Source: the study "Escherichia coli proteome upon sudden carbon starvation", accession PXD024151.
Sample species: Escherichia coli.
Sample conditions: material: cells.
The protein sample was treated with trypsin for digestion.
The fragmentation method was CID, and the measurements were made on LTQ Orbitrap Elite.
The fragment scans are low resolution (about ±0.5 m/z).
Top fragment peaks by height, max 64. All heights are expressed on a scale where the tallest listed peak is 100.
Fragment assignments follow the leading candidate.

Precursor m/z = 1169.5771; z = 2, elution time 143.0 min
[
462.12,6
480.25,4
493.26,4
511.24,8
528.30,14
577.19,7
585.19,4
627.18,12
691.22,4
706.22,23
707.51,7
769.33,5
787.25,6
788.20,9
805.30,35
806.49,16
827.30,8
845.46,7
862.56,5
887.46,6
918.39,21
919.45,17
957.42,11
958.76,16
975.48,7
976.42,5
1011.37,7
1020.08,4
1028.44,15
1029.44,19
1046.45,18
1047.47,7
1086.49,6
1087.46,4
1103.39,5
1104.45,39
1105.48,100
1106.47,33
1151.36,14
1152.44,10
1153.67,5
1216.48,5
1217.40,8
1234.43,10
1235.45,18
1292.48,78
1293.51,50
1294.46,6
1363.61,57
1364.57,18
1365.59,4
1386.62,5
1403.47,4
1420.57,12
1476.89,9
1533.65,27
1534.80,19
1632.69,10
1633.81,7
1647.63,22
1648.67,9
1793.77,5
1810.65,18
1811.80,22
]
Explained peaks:
462.12,y(4)
577.19,y(5)
706.22,y(6)
918.39,y(8)
1104.45,y(9)
1235.45,y(10)
1292.48,y(11)
1363.61,y(12)
1647.63,y(15)
1810.65,y(16)
528.30,b(5)
691.22,b(6)
975.48,b(9)
1046.45,b(10)
1103.39,b(11)
1234.43,b(12)
1420.57,b(13)
1632.69,b(15)
1793.77,y(16)-NH3
511.24,b(5)-NH3
957.42,b(9)-H2O
1028.44,b(10)-H2O
1029.44,b(10)-NH3
1216.48,b(12)-H2O
1403.47,b(13)-NH3
788.20,b(7)-NH3 or y(7)-NH3
805.30,y(7) or b(7)
1533.65,y(14) or b(14)
976.42,b(9) isotope
1047.47,b(10) isotope
1293.51,y(11) isotope
1364.57,y(12) isotope
1633.81,b(15) isotope
1648.67,y(15) isotope
1811.80,y(16) isotope
Sequence: TAQQVYNGLAGMWLVEDEVSK - 0.99
Calculated monoisotopic mass: 2337.1311 Da
Precursor error: +3.7 ppm
Bond coverage: 10 of 20
Source protein: Cell division protein FtsP (ftsP, P26648)
Protein's organism: Escherichia coli
Order taken from the database: T1-V5, N7-L9, L14-V15, E18-K21